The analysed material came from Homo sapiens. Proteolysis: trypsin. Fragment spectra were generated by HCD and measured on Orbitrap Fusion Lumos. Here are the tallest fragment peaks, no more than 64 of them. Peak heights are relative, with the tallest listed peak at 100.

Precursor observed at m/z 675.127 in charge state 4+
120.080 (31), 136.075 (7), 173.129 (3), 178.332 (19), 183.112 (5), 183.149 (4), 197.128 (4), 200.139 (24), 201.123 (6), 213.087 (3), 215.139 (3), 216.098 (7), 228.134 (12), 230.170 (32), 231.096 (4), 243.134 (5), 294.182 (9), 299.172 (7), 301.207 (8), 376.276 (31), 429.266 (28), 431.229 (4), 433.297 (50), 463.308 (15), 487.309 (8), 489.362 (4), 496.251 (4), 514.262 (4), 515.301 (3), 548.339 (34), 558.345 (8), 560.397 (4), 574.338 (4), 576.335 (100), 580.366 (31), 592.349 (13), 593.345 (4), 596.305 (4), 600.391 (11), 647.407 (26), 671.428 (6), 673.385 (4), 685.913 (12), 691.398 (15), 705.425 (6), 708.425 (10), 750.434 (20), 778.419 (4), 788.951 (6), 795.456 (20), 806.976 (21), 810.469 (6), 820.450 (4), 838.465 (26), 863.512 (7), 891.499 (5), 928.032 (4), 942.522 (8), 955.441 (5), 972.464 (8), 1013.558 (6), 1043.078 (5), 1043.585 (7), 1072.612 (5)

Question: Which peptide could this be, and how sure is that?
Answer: NLANTVTEEILEK(+229.16)AFSQFGK(+229.16) - 0.99

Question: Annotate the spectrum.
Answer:
120.080 imm(F)
173.129 int TV-28
183.112 int TV-18
200.139 a(2)
201.123 int TV
213.087 int TE-18
215.139 int EI-28
216.098 int NT
228.134 b(2)
230.170 tag ion
231.096 int TE
243.134 int EI
299.172 b(3)
376.276 y(1)
433.297 y(2)
487.309 int EK(+229.16)
496.251 b(5)-18
514.262 b(5)
558.345 int EK(+229.16)A
580.366 y(3)
596.305 b(6)-17
600.391 int LEK(+229.16)
671.428 int LEK(+229.16)A
685.913 y(8)^2+
691.398 y(4)-17
708.425 y(4)
750.434 y(9)^2+
795.456 y(5)
806.976 y(10)^2+
863.512 y(11)^2+
928.032 y(12)^2+
942.522 y(6)
955.441 b(9)-17
972.464 b(9)
1013.558 y(7)
1043.078 y(14)^2+
1043.585 y(14)^2+ isotope

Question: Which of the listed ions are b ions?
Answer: b2, b3, b5 and b9.

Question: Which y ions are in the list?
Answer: y1, y2, y3, y4, y5, y6, y7, y8, y9, y10, y11, y12 and y14.